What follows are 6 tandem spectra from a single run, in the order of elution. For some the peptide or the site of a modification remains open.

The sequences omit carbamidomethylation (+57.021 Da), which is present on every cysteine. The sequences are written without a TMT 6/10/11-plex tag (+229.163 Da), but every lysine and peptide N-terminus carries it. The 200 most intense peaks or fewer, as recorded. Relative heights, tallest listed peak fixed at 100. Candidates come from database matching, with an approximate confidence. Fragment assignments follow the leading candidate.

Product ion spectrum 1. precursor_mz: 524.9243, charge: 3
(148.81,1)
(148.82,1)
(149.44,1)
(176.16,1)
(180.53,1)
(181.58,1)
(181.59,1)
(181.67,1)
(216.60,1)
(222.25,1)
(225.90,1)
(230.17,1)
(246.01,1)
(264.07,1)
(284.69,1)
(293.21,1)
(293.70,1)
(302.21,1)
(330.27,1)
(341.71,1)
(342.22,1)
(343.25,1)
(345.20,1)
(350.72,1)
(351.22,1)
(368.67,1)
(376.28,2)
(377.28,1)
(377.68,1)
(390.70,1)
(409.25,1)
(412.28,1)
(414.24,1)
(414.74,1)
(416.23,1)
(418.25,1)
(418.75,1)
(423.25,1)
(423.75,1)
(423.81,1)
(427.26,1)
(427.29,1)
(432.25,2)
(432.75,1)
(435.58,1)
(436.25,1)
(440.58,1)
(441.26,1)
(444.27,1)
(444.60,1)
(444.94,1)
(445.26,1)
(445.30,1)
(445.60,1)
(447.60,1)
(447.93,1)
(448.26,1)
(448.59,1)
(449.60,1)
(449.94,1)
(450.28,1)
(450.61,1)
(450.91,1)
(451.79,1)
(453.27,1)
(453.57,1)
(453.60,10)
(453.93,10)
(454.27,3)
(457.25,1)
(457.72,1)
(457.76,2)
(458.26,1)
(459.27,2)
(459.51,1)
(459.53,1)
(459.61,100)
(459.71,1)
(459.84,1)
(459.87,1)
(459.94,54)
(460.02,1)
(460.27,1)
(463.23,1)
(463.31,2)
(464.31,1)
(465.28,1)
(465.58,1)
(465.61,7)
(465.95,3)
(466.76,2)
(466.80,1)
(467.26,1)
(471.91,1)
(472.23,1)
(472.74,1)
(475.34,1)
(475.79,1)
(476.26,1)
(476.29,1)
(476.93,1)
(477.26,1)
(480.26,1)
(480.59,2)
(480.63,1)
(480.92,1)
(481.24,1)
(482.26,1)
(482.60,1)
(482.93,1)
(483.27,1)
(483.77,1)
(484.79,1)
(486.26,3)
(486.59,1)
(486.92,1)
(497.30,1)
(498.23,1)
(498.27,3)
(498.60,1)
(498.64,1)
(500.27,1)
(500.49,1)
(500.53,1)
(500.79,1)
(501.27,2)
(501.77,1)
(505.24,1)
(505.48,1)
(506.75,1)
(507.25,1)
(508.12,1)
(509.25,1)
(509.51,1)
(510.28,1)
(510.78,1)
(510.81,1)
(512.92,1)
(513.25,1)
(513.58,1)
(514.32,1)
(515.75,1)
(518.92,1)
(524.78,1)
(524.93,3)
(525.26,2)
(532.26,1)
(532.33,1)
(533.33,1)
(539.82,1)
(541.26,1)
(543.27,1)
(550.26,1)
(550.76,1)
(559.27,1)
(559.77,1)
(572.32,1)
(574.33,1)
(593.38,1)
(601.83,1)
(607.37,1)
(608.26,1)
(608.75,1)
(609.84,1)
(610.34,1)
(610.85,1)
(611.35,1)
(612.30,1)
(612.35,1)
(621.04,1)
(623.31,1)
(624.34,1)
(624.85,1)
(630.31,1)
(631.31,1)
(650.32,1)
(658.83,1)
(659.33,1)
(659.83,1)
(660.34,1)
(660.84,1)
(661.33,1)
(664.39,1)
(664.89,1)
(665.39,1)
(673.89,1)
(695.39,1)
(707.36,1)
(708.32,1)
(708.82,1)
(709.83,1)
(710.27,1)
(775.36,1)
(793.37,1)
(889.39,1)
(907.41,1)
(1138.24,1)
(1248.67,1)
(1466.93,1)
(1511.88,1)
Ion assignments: 376.28 (y1) | 463.31 (y2) | 630.31 (y3) | 793.37 (y4) | 907.41 (y5) | 532.26 (y6++) | 343.25 (b1) | 390.70 (b4++) | 472.23 (b5++) | 445.30 (y2-H2O) | 532.33 (y3-H3PO4) | 612.30 (y3-H2O) | 695.39 (y4-H3PO4) | 775.36 (y4-H2O) | 889.39 (y5-H2O) | 483.27 (y6-H3PO4++) | 412.28 (b2-H3PO4) | 284.69 (b3-H3PO4++) | 341.71 (b4-H3PO4++) | 423.25 (b5-H3PO4++) | 463.23 (b5-H2O++) | 506.75 (b6-H3PO4++) | 550.26 (b7-H3PO4++) | 482.26 (a2) | 518.92 (p-H2O+++) | 524.93 (p+++) | 230.17 (tag ion) | 342.22 (b4-H3PO4++ iso1) | 377.28 (y1 iso1) | 423.75 (b5-H3PO4++ iso1) | 464.31 (y2 iso1) | 472.74 (b5++ iso1) | 483.77 (y6-H3PO4++ iso1) | 507.25 (b6-H3PO4++ iso1) | 525.26 (p+++ iso1) | 533.33 (y3-H3PO4 iso1) | 550.76 (b7-H3PO4++ iso1) | 631.31 (y3 iso1)
Putative peptide: LS(ph)RNYS(ph)SK
Match probability: 80%

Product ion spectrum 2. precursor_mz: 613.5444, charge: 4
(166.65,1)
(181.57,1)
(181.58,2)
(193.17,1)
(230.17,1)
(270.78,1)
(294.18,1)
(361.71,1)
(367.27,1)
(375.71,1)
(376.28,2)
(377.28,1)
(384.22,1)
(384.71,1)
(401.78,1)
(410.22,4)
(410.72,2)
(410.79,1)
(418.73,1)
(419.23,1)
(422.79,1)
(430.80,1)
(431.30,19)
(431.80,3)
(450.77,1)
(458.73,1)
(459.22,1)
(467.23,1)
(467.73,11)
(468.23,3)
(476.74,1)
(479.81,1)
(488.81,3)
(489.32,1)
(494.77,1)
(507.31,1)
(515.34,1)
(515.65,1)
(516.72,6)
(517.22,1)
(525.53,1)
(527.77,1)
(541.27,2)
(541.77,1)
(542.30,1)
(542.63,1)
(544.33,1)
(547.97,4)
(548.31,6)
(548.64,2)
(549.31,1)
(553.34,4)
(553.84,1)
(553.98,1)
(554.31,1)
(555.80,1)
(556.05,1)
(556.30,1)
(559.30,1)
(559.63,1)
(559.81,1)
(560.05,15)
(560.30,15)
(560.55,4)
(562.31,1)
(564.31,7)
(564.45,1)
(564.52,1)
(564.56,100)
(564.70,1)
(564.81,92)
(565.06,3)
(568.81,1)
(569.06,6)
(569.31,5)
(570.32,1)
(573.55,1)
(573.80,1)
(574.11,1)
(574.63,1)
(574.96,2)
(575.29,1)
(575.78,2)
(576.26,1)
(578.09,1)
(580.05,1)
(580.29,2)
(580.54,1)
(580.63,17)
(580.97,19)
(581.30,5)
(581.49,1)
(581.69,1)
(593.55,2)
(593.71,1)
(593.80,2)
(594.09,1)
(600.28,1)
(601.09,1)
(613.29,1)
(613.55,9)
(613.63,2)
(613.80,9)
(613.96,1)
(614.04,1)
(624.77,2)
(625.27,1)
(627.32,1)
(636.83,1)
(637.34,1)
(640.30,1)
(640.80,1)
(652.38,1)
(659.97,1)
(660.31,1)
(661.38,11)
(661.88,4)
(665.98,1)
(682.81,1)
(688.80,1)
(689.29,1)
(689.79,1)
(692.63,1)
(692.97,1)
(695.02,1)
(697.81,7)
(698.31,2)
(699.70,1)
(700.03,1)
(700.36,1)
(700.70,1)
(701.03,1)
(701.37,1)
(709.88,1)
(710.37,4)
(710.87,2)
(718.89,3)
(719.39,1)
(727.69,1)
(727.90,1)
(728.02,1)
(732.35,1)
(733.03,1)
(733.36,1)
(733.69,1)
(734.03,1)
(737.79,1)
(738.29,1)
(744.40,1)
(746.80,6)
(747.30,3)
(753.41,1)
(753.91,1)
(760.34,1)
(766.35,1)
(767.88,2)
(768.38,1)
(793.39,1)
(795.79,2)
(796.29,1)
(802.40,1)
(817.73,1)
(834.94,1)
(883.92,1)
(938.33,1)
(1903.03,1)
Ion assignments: 376.28 (y1) | 367.27 (y2++) | 431.30 (y3++) | 488.81 (y4++) | 553.34 (y5++) | 636.83 (y6++) | 710.37 (y7++) | 767.88 (y8++) | 294.18 (b3++) | 375.71 (b4++) | 516.72 (b6++) | 795.79 (b10++) | 692.63 (b12+++) | 422.79 (y3-NH3++) | 479.81 (y4-H2O++) | 544.33 (y5-H2O++) | 661.38 (y7-H3PO4++) | 718.89 (y8-H3PO4++) | 802.40 (y9-H3PO4++) | 883.92 (y10-H3PO4++) | 410.22 (b5-H3PO4++) | 467.73 (b6-H3PO4++) | 541.27 (b7-H3PO4++) | 624.77 (b8-H3PO4++) | 746.80 (b10-H3PO4++) | 613.55 (p++++) | 230.17 (tag ion) | 377.28 (y1 iso1) | 410.72 (b5-H3PO4++ iso1) | 431.80 (y3++ iso1) | 468.23 (b6-H3PO4++ iso1) | 489.32 (y4++ iso1) | 517.22 (b6++ iso1) | 541.77 (b7-H3PO4++ iso1) | 553.84 (y5++ iso1) | 613.80 (p++++ iso1) | 614.04 (p++++ iso2) | 625.27 (b8-H3PO4++ iso1) | 637.34 (y6++ iso1) | 661.88 (y7-H3PO4++ iso1) | 692.97 (b12+++ iso1) | 710.87 (y7++ iso1) | 719.39 (y8-H3PO4++ iso1) | 747.30 (b10-H3PO4++ iso1) | 768.38 (y8++ iso1) | 796.29 (b10++ iso1)
Putative peptide: RSNYS(ph)DFS(ph)EDQKK
Match probability: 65%
Competing matches: RS(ph)NYSDFS(ph)EDQKK, probability 30%
The peaks do not settle the modification site.
Taxon: Plasmodium falciparum

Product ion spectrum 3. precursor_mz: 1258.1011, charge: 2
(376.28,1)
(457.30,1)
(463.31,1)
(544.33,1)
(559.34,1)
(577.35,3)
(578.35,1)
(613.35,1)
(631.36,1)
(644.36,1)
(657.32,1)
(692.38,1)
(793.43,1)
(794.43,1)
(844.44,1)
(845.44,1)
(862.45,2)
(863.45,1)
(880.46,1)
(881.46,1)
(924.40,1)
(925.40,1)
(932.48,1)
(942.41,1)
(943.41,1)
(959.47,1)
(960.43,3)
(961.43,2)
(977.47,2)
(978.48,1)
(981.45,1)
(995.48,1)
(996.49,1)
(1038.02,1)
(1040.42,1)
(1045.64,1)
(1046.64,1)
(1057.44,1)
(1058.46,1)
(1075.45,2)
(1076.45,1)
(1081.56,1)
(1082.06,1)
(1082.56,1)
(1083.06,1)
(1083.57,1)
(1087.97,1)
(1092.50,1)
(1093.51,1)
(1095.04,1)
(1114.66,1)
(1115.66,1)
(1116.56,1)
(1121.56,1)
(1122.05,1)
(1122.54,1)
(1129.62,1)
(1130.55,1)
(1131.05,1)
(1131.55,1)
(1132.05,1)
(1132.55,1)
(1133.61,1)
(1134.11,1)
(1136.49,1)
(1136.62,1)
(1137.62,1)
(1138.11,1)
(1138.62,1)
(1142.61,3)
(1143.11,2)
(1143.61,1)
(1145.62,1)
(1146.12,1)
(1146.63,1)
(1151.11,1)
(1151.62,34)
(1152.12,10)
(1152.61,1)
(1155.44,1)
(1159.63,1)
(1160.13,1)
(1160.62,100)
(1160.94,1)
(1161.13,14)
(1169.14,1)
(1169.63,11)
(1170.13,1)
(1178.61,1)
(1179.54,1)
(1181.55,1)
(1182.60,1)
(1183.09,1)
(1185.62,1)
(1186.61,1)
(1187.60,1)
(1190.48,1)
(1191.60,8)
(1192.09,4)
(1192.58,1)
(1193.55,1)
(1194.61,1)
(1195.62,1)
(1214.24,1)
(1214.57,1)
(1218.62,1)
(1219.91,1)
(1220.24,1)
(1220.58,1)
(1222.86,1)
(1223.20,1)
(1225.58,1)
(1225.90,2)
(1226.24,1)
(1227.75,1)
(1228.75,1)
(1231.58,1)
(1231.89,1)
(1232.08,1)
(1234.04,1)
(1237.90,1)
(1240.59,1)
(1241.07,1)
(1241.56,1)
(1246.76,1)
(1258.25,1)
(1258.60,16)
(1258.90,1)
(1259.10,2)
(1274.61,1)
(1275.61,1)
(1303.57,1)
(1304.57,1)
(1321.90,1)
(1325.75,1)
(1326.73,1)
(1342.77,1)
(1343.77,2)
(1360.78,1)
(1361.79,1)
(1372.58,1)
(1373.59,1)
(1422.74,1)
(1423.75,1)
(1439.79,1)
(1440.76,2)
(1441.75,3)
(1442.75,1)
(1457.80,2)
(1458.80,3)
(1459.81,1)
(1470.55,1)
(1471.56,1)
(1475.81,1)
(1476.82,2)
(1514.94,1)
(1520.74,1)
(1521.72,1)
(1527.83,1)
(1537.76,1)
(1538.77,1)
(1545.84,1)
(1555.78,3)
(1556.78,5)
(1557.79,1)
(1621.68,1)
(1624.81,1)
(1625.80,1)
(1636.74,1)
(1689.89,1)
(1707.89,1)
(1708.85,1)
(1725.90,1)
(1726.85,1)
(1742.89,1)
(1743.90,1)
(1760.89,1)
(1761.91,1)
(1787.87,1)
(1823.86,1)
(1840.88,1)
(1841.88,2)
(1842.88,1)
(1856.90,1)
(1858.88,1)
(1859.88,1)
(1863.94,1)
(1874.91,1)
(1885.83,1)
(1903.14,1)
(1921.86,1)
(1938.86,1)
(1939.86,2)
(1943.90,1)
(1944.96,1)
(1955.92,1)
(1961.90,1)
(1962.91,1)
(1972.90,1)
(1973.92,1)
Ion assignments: 376.28 (y1) | 463.31 (y2) | 577.35 (y3) | 692.38 (y4) | 793.43 (y5) | 960.43 (y6) | 1075.45 (y7) | 1190.48 (y8) | 1303.57 (y9) | 1470.55 (y10) | 457.30 (b2) | 544.33 (b3) | 631.36 (b4) | 1045.64 (b6) | 1440.76 (b9) | 1555.78 (b10) | 1938.86 (b13) | 559.34 (y3-H2O) | 862.45 (y6-H3PO4) | 942.41 (y6-H2O) | 977.47 (y7-H3PO4) | 1057.44 (y7-H2O) | 1092.50 (y8-H3PO4) | 1372.58 (y10-H3PO4) | 613.35 (b4-H2O) | 1114.66 (b7-H3PO4) | 1227.75 (b8-H3PO4) | 1342.77 (b9-H3PO4) | 1422.74 (b9-H2O) | 1457.80 (b10-H3PO4) | 1537.76 (b10-H2O) | 1538.77 (b10-NH3) | 1624.81 (b11-H3PO4) | 1840.88 (b13-H3PO4) | 578.35 (y3 iso1) | 794.43 (y5 iso1) | 863.45 (y6-H3PO4 iso1) | 943.41 (y6-H2O iso1) | 961.43 (y6 iso1) | 978.48 (y7-H3PO4 iso1) | 1046.64 (b6 iso1) | 1058.46 (y7-H2O iso1) | 1076.45 (y7 iso1) | 1093.51 (y8-H3PO4 iso1) | 1115.66 (b7-H3PO4 iso1) | 1228.75 (b8-H3PO4 iso1) | 1304.57 (y9 iso1) | 1441.75 (b9 iso1) | 1442.75 (b9 iso2) | 1458.80 (b10-H3PO4 iso1) | 1459.81 (b10-H3PO4 iso2) | 1471.56 (y10 iso1) | 1556.78 (b10 iso1) | 1557.79 (b10 iso2)
Putative peptide: NISSGKS(ph)IDDS(ph)TDNSK
Match probability: 50%
Competing matches: NISSGKS(ph)IDDST(ph)DNSK, probability 20%
The peaks do not settle the modification site.

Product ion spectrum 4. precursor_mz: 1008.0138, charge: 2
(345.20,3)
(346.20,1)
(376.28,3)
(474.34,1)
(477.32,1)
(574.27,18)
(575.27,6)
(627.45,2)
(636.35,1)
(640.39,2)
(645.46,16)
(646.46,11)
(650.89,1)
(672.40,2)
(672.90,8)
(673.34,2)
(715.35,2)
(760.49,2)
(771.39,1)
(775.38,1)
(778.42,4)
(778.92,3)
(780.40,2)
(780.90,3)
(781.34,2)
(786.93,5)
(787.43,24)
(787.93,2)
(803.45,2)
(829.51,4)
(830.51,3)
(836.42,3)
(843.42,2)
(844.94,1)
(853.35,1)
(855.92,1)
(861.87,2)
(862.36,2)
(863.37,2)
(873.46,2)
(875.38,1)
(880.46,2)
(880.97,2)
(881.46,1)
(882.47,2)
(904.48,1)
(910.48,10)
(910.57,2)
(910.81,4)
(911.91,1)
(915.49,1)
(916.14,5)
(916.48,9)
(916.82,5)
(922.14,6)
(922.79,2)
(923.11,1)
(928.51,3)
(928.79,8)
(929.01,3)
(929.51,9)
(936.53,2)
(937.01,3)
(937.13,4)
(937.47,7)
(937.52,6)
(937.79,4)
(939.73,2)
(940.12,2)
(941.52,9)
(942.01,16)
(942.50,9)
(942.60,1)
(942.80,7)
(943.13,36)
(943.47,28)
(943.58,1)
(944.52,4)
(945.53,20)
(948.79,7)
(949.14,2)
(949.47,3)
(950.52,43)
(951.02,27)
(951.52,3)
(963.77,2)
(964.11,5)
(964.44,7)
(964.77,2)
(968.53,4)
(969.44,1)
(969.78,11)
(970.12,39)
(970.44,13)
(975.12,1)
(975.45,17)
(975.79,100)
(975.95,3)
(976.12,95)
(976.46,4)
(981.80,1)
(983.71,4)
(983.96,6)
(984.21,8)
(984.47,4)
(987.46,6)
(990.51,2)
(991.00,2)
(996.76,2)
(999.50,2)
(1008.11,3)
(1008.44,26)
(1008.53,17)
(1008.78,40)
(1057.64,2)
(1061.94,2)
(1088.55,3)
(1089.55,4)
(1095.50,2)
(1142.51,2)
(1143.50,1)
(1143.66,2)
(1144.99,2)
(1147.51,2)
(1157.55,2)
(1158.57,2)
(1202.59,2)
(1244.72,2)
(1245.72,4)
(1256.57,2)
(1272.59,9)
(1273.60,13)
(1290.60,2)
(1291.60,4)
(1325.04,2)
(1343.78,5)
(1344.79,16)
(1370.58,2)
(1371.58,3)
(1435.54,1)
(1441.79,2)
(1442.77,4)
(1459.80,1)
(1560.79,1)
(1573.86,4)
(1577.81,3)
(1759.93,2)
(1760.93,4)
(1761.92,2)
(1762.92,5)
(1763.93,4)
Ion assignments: 376.28 (y1) | 645.46 (y3) | 760.49 (y4) | 345.20 (b1) | 574.27 (b3) | 673.34 (b4) | 975.45 (b7) | 1088.55 (b8) | 1370.58 (b10) | 627.45 (y3-H2O) | 829.51 (y5-H3PO4) | 942.60 (y6-H3PO4) | 1143.66 (y8-H3PO4) | 1244.72 (y9-H3PO4) | 1343.78 (y10-H3PO4) | 672.40 (y10-H3PO4++) | 786.93 (y12-H3PO4++) | 1157.55 (b9-H3PO4) | 1272.59 (b10-H3PO4) | 771.39 (b12-H3PO4++) | 999.50 (p-NH3++) | 346.20 (b1 iso1) | 575.27 (b3 iso1) | 646.46 (y3 iso1) | 830.51 (y5-H3PO4 iso1) | 1089.55 (b8 iso1) | 1273.60 (b10-H3PO4 iso1)
Putative peptide: DNDVTSNLS(ph)DRLK
Match probability: 90%
Taxon: Plasmodium falciparum
Order not fixed by the main ion series: N2-D3, T5-N7, R11-L12

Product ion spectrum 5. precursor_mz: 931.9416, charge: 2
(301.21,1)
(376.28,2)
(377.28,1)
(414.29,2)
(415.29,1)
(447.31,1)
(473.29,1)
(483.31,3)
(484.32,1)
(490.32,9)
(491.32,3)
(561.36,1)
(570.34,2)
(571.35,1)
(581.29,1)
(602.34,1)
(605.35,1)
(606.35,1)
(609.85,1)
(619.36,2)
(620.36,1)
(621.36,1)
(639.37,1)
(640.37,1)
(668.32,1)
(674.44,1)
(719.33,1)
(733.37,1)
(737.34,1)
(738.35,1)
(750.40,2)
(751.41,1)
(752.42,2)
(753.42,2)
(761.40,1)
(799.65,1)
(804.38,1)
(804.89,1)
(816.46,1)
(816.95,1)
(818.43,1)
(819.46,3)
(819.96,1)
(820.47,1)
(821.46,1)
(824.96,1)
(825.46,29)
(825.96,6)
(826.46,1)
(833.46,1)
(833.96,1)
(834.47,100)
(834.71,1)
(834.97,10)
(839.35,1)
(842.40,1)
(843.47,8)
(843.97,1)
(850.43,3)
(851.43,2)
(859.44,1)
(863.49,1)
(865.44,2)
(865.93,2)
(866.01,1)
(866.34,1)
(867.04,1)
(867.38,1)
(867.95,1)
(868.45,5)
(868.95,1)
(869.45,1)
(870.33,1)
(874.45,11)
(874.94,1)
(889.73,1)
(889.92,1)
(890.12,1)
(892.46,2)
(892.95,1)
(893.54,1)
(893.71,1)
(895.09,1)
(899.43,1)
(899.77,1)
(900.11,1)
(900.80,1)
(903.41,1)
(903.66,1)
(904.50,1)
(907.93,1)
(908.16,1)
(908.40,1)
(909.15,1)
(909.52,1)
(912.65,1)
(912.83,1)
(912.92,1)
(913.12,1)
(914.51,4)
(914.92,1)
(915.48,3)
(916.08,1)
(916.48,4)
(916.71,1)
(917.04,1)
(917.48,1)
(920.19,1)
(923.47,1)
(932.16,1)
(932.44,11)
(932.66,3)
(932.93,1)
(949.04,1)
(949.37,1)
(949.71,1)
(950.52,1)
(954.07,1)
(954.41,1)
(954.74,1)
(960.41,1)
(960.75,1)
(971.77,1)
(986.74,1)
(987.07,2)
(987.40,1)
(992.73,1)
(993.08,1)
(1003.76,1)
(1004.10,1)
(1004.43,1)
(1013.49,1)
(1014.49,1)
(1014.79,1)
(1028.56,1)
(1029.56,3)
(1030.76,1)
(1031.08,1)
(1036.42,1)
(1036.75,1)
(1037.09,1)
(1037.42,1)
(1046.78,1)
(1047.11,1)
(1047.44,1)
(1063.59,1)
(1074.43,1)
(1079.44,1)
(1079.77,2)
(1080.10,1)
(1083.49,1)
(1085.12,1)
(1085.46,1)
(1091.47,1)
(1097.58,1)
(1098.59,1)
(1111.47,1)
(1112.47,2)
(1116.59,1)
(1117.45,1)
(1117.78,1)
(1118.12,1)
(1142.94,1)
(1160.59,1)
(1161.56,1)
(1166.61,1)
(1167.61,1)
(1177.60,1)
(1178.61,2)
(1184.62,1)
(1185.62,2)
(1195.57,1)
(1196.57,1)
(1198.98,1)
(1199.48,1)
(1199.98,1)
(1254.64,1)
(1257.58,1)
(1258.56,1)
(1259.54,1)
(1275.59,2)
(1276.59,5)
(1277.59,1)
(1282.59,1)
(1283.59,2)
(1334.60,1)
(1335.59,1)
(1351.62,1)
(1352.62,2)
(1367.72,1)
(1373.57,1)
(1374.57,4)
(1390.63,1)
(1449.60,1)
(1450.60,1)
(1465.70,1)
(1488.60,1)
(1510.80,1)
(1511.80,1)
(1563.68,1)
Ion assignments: 376.28 (y1) | 490.32 (y2) | 605.35 (y3) | 752.42 (y4) | 915.48 (y5) | 1028.56 (y6) | 1195.57 (y7) | 1282.59 (y8) | 301.21 (b1) | 414.29 (b2) | 581.29 (b3) | 668.32 (b4) | 1111.47 (b7) | 1373.57 (b9) | 473.29 (y2-NH3) | 1097.58 (y7-H3PO4) | 1184.62 (y8-H3PO4) | 1351.62 (y9-H3PO4) | 483.31 (b3-H3PO4) | 570.34 (b4-H3PO4) | 737.34 (b5-H3PO4) | 850.43 (b6-H3PO4) | 1013.49 (b7-H3PO4) | 1275.59 (b9-H3PO4) | 377.28 (y1 iso1) | 415.29 (b2 iso1) | 484.32 (b3-H3PO4 iso1) | 491.32 (y2 iso1) | 571.35 (b4-H3PO4 iso1) | 606.35 (y3 iso1) | 738.35 (b5-H3PO4 iso1) | 753.42 (y4 iso1) | 851.43 (b6-H3PO4 iso1) | 916.48 (y5 iso1) | 917.48 (y5 iso2) | 1014.49 (b7-H3PO4 iso1) | 1112.47 (b7 iso1)
Putative peptide: ALS(ph)SS(ph)LYFDNK
Match probability: 65%
Competing matches: ALSS(ph)S(ph)LYFDNK, probability 20%
The peaks do not settle the modification site.
Taxon: Plasmodium falciparum

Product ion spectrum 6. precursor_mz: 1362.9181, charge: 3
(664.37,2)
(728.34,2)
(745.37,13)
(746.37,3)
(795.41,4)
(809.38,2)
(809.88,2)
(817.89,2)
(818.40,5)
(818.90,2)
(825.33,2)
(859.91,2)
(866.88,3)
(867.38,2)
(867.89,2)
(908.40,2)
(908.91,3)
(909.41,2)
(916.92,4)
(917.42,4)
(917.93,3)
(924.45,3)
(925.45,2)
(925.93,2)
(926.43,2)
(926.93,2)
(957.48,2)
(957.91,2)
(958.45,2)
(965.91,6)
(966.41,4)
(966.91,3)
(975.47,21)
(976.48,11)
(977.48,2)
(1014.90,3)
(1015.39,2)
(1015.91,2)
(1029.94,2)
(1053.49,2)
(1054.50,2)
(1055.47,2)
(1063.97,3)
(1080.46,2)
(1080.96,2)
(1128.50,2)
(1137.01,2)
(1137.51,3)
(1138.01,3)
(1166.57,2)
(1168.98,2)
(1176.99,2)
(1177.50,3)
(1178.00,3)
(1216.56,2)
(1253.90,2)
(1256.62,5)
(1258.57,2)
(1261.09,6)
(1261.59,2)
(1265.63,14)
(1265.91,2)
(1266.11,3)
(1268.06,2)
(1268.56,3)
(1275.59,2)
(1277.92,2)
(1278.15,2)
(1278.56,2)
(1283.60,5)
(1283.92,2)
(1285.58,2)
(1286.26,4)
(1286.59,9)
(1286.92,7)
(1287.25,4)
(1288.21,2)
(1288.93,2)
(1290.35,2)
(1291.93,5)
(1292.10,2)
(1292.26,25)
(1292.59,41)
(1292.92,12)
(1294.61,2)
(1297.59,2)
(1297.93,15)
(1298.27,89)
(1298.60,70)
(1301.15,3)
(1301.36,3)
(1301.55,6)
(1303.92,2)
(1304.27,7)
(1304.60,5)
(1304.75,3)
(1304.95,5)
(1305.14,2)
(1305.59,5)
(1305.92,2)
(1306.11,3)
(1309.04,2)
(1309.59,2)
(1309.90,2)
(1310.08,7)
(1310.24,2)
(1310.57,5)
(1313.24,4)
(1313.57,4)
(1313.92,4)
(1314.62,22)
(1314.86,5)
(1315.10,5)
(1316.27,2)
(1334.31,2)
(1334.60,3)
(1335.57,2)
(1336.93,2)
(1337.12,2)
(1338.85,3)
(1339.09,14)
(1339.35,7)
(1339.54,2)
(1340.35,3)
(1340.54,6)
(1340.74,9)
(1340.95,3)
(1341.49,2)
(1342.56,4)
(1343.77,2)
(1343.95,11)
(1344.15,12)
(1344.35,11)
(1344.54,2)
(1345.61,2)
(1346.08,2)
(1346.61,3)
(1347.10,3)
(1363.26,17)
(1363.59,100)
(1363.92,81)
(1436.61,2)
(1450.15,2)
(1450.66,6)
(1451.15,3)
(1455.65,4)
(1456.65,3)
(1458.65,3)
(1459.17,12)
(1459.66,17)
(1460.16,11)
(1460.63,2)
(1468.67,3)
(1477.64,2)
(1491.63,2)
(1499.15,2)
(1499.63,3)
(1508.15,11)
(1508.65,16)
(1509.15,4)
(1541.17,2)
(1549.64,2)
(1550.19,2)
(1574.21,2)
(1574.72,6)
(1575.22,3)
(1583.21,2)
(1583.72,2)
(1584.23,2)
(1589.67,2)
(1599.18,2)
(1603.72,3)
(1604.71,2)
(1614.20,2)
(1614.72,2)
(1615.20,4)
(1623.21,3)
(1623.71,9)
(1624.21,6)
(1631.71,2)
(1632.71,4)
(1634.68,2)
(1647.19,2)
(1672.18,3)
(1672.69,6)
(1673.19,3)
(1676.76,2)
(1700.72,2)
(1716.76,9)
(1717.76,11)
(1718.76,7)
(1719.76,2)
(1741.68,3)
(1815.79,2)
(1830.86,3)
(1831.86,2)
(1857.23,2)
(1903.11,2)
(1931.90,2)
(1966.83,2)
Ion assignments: 664.37 (y3) | 795.41 (y4) | 924.45 (y5) | 1053.49 (y6) | 1166.57 (y7) | 1455.65 (y9) | 1716.76 (y11) | 745.37 (b5) | 866.88 (b12++) | 1014.90 (b14++) | 1309.59 (y8-NH3) | 1268.06 (y18-H3PO4++) | 1458.65 (y21-H3PO4++) | 1499.15 (y21-NH3++) | 975.47 (b7-H3PO4) | 817.89 (b12-H3PO4++) | 1815.79 (b13-H3PO4) | 908.40 (b13-H3PO4++) | 965.91 (b14-H3PO4++) | 1029.94 (b15-H3PO4++) | 1080.46 (b16-H3PO4++) | 1137.01 (b17-H3PO4++) | 1176.99 (b17-H2O++) | 746.37 (b5 iso1) | 818.40 (b12-H3PO4++ iso1) | 818.90 (b12-H3PO4++ iso2) | 867.38 (b12++ iso1) | 867.89 (b12++ iso2) | 908.91 (b13-H3PO4++ iso1) | 909.41 (b13-H3PO4++ iso2) | 925.45 (y5 iso1) | 966.41 (b14-H3PO4++ iso1) | 966.91 (b14-H3PO4++ iso2) | 976.48 (b7-H3PO4 iso1) | 977.48 (b7-H3PO4 iso2) | 1015.39 (b14++ iso1) | 1054.50 (y6 iso1) | 1080.96 (b16-H3PO4++ iso1) | 1137.51 (b17-H3PO4++ iso1) | 1138.01 (b17-H3PO4++ iso2) | 1177.50 (b17-H2O++ iso1) | 1178.00 (b17-H2O++ iso2) | 1268.56 (y18-H3PO4++ iso1) | 1456.65 (y9 iso1) | 1499.63 (y21-NH3++ iso1) | 1717.76 (y11 iso1) | 1718.76 (y11 iso2) | 1719.76 (y11 iso3)
Putative peptide: NNTADFT(ph)PQRYDT(ph)DQTINFECIEEMCQK
Match probability: 90%
Taxon: Plasmodium falciparum
Order not fixed by the main ion series: N1-D5, F6-D12, T13-D14, Q15-I17, N18-F19, E20-C21, C26-K28

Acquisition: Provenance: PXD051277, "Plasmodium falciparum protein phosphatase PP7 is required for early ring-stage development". The sample derives from Plasmodium falciparum 3D7. Experimental condition: strain: 3D7 DiCre PP7-HA:loxP; material: schizonts (saponin-lysed parasite pellet); medium: RPMI 1640 with Albumax II in human erythrocytes; extract: SMOAC phosphopeptide enrichment, basic reversed-phase fractionation; tmt channels: vehicle (DMSO) vs rapamycin-induced PP7 disruption, 5 each; fraction: fraction 4. The peptides result from digestion with trypsin. Which instrument and fragmentation? Orbitrap Eclipse and CID.